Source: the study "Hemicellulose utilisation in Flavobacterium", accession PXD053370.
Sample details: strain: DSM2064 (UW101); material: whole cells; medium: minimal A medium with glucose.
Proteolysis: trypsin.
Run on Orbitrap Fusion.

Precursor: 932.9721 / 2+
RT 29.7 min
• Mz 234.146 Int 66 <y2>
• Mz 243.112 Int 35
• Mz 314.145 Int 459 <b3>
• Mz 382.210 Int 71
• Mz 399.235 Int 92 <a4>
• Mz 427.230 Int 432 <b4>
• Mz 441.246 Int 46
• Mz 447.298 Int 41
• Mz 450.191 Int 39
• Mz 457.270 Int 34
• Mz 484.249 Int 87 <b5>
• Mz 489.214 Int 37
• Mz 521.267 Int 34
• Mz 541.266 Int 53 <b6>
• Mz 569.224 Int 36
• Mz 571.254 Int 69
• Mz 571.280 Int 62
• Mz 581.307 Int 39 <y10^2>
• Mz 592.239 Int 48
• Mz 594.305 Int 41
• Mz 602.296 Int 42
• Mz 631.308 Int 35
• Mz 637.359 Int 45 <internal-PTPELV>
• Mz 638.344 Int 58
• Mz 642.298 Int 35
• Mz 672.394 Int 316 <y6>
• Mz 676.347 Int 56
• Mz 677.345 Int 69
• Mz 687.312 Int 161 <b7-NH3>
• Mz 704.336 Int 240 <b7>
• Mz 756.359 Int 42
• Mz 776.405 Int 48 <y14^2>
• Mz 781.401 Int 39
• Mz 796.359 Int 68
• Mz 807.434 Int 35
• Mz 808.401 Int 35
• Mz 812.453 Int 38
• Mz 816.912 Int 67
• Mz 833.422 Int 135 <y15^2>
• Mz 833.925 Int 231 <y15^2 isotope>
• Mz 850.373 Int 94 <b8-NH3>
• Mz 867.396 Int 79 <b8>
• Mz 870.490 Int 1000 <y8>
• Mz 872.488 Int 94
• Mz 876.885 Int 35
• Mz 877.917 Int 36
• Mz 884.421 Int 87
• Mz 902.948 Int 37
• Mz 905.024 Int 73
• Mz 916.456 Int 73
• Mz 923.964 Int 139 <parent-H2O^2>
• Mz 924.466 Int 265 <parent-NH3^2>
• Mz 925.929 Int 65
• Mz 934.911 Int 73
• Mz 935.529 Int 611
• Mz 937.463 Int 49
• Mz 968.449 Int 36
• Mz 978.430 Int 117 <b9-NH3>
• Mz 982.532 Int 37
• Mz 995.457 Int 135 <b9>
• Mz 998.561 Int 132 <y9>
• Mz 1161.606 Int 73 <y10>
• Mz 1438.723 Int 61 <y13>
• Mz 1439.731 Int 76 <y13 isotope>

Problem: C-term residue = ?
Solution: The residue is lysine (K).

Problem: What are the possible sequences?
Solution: AQNIGGYYQPTPELVSK [0.99]

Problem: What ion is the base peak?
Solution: m/z 870.490 = y8; the last 8 residues (PTPELVSK), charge 1+.

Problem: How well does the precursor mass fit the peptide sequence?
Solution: The m/z calculates to 932.9756, so the error is -3.8 ppm.